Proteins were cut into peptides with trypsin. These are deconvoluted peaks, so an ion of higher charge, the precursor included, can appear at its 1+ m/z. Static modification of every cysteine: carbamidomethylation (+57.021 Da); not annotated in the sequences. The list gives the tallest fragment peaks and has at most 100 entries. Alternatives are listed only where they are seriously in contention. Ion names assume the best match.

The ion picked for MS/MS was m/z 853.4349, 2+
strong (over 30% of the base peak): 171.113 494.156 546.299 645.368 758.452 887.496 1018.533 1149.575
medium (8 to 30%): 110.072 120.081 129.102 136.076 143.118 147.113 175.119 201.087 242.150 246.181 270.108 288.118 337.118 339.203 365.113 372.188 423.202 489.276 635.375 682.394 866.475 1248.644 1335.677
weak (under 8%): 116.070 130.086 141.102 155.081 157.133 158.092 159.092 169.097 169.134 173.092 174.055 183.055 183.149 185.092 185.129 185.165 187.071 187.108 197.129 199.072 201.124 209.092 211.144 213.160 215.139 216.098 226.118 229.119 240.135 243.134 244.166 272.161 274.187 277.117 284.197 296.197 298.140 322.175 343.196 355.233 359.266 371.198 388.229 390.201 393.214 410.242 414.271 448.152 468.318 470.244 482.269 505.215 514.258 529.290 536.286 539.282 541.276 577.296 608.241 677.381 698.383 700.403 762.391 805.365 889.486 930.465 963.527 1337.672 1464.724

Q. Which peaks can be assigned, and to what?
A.
175.119	y1 +R
274.187	y2 +V
388.229	y3 +N
489.276	y4 +T
546.299	y5 +G
645.368	y6 +V
758.452	y7 +L
887.496	y8 +E
1018.533	y9 +M
1149.575	y10 +M
1248.644	y11 +V
1335.677	y12 +S
1464.724	y13 +E
171.113	b2 +GL
242.150	b3 +A
158.092	y1-NH3
539.282	b6-H2O
143.118	a2
157.133	int LA-CO
169.097	int SV-H2O
173.092	int AE-CO
185.129	int LA
185.165	int LV-CO
187.108	int SV
201.087	int AE
213.160	int LV
215.139	int EL-CO
216.098	int TN
243.134	int EL
270.108	int AES-H2O
288.118	int AES
372.188	int VGTN
505.215	int MMEL

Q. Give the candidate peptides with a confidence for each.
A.
#1 GLAESVMMELVGTNVR (firm, 99%)

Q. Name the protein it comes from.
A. 3-dehydrosphinganine reductase (LOC118281750, A0A9R0ESE2, Spodoptera frugiperda), residues 198 to 213; it is shared, with other genes numbering 1.